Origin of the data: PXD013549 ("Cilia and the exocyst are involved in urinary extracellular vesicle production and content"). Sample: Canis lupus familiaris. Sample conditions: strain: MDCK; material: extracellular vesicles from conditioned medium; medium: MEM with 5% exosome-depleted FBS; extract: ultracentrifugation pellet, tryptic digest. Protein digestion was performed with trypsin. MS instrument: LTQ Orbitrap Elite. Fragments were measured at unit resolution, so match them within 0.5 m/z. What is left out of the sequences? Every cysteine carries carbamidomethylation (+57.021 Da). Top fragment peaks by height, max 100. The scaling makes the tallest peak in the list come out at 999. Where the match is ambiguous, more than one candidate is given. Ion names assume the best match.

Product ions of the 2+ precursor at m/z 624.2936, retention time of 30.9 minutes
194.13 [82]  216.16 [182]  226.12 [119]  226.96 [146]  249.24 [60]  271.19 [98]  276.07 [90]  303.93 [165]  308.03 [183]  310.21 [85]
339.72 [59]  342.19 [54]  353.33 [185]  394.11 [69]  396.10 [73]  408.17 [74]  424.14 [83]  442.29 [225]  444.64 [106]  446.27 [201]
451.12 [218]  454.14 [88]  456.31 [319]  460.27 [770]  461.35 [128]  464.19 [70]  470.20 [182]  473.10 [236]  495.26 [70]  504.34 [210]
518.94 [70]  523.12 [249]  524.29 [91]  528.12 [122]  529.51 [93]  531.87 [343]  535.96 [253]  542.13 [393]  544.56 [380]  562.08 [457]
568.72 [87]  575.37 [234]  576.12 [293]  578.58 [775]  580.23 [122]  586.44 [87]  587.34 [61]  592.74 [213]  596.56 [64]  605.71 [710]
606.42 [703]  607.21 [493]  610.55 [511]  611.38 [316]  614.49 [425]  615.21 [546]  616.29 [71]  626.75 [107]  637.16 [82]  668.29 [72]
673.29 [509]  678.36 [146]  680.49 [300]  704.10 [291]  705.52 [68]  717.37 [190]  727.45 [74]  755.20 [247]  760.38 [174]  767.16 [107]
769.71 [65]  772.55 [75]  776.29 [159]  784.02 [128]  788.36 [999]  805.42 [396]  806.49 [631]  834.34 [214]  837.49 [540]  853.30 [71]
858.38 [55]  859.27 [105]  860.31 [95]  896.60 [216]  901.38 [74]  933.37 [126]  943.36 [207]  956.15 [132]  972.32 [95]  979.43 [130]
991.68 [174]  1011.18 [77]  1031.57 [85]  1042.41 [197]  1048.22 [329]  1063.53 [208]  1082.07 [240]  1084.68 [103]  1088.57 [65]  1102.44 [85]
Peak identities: y2 +EK at 276.07 | y4 +SP at 460.27 | y5 +D at 575.37 | y7 +TE at 805.42 | y8 +K at 933.37 | y9++ +E at 531.87 | b6 at 673.29 | b7 +D at 788.36 | y4-H2O at 442.29 | b8-NH3 at 858.38 | a7 at 760.38 | parent-H2O++ at 615.21 | y4 isotope at 461.35
Call: GQEKTEDSPEK
Reliability: secure, 99%
Formula: C50H82N14O23 | Monoisotopic mass: 1246.5677 Da | Backbone bonds with an ion: 6 of 10 | Peptide ends: one end was not made by the enzyme | Residues the ladder does not order: G1-Q2, T5-E6, S8-P9, E10-K11